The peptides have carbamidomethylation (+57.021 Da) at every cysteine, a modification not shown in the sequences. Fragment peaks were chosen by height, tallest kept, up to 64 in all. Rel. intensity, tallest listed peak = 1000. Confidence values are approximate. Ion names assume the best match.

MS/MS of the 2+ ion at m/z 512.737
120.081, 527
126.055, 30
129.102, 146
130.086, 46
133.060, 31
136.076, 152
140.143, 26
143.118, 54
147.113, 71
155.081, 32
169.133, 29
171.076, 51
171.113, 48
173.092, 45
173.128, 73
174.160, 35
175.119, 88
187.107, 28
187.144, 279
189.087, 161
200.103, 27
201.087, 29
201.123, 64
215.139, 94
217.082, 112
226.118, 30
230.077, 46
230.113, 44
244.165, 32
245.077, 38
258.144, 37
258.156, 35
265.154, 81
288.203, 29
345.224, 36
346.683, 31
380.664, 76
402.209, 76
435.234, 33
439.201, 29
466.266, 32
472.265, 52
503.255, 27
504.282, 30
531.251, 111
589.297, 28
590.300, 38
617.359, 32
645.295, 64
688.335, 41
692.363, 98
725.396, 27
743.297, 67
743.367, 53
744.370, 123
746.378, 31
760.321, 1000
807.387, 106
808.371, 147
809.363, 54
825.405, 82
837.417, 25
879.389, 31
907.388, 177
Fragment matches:
mz,ion
265.154,y2
258.156,b2
402.209,b4
531.251,b5
645.295,b6
760.321,b7
380.664,b7++
907.388,b8
743.297,b7-NH3
503.255,a5
879.389,a8
189.087,int SE-CO
217.082,int SE
230.077,int ND
120.081,imm. F
Peptide call: RTGSENDFV
Confidence: 99%
Chemical formula: C42H65N13O17
Bonds covered: 6 of 8
Neutral mass: 1023.459 Da
Specificity: one end was not made by the enzyme
Stretches of unproven order: R1-T2, G3-S4

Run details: enzyme=trypsin. Note that the instrument was Q Exactive.